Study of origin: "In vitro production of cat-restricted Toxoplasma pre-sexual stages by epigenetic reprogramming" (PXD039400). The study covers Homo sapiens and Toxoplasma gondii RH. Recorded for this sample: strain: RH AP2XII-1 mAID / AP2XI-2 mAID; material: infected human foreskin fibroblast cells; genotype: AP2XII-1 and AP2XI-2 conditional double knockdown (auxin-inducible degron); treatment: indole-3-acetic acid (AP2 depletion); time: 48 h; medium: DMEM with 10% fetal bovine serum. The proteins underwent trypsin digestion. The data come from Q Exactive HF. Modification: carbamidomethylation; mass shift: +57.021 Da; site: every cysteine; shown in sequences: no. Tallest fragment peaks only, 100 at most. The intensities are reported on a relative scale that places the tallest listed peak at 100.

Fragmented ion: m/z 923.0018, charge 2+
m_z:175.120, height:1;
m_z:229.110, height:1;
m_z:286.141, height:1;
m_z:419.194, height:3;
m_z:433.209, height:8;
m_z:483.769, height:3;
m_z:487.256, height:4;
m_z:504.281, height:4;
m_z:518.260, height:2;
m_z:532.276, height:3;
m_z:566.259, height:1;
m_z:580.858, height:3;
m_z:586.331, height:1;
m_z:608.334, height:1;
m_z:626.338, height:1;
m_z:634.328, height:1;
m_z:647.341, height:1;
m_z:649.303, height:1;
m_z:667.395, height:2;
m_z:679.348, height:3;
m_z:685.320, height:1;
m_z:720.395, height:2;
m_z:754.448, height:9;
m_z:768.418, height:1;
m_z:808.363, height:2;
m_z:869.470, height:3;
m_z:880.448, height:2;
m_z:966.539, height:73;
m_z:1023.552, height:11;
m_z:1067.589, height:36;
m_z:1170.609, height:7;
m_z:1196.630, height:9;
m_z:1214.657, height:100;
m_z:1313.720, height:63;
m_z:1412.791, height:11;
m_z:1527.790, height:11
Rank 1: FGIDVVFTPTTHEIIR [very high, 99%]
Molecular formula: C86H133N21O24 | Error: +3.1 ppm | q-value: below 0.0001 | Measured neutral mass: 1843.989 Da | Stretches of unproven order: F1-D4, P9-T11, H12-I15
Ions assigned: 175.120: y1, 286.141: int(GID), 433.209: b4, 483.769: y8²⁺, 504.281: a5, 532.276: b5, 566.259: int(PTTHE), 667.395: y5, 966.539: y8, 1067.589: y9, 1196.630: y10-H2O, 1214.657: y10, 1313.720: y11, 1412.791: y12